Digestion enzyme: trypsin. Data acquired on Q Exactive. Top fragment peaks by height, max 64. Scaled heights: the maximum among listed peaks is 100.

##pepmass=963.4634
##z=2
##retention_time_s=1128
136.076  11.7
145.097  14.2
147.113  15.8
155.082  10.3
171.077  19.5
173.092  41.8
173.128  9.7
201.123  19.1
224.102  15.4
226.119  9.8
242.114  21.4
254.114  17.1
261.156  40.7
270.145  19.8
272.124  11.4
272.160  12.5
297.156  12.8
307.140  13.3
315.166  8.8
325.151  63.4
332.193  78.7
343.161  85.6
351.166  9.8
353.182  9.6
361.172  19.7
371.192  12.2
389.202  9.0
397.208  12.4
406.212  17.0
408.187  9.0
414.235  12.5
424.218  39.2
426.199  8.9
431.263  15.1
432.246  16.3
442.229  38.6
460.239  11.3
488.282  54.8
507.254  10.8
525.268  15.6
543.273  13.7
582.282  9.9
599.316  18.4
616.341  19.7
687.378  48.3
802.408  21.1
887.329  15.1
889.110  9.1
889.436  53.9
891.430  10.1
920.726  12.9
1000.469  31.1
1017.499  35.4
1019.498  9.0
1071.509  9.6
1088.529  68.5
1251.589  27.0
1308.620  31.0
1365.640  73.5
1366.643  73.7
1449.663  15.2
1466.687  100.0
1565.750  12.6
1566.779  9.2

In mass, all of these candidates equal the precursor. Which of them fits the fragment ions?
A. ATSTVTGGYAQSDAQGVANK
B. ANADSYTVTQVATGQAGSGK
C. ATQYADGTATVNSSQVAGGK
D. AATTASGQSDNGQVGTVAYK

A
Number of matched b and y ions: 19 for A, 1 for B, 5 for C and 2 for D.

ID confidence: 0.99
Ion assignments:
136.076 → Imm-Y
145.097 → a2
147.113 → y1
155.082 → b2-H2O
173.092 → b2
173.128 → internal TV-CO
201.123 → internal TV
242.114 → b3-H2O
261.156 → y2
315.166 → y3-NH3
332.193 → y3
343.161 → b4-H2O
361.172 → b4
389.202 → internal TSTV
414.235 → y4-NH3
431.263 → y4
432.246 → a5
442.229 → b5-H2O
460.239 → b5
488.282 → y5
543.273 → b6-H2O
599.316 → y6-NH3
616.341 → y6
687.378 → y7
802.408 → y8
889.436 → y9
1000.469 → y10-NH3
1017.499 → y10
1071.509 → y11-NH3
1088.529 → y11
1251.589 → y12
1308.620 → y13
1365.640 → y14
1366.643 → y14 iso1
1449.663 → y15-NH3
1466.687 → y15
1565.750 → y16